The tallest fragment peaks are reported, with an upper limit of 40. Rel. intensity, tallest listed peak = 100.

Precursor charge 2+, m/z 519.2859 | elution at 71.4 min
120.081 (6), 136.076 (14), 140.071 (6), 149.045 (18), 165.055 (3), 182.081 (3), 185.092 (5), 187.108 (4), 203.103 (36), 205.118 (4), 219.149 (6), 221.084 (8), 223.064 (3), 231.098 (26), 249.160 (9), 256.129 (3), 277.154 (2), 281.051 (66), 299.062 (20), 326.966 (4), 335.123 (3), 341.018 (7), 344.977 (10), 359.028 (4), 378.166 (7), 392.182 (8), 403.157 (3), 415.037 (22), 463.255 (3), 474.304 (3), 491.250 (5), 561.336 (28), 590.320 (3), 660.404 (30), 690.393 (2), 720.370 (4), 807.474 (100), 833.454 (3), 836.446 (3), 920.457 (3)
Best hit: TEFVSRISV
Confidence in the match: very high, 99%
Mods: none; Calculated monoisotopic mass: 1036.5553 Da; Explained intensity: 50%; Bonds covered: 6 of 8; From protein: tRNA (guanine-N(7)-)-methyltransferase non-catalytic subunit WDR4 (WDR4, P57081); Position in protein: 188-196; Precursor neutral mass: 1036.557 Da; Stretches of unproven order: T1-E2, S8-V9
Assignments: [(807.47, "y7"), (203.10, "a2"), (660.40, "y6"), (561.34, "y5"), (231.10, "b2"), (378.17, "b3"), (120.08, "immonium F"), (187.11, "y2-H2O"), (720.37, "b6"), (205.12, "y2"), (833.45, "b7"), (474.30, "y4")]

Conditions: The sample was prepared from Homo sapiens. Sample details: material: primary tumor tissue (large intestine); clinical group: mucinous adenocarcinoma; extract: HLA class I peptides (W6/32 immunoprecipitation). These are peptides measured without any protease digest. The instrument used was Orbitrap Ascend.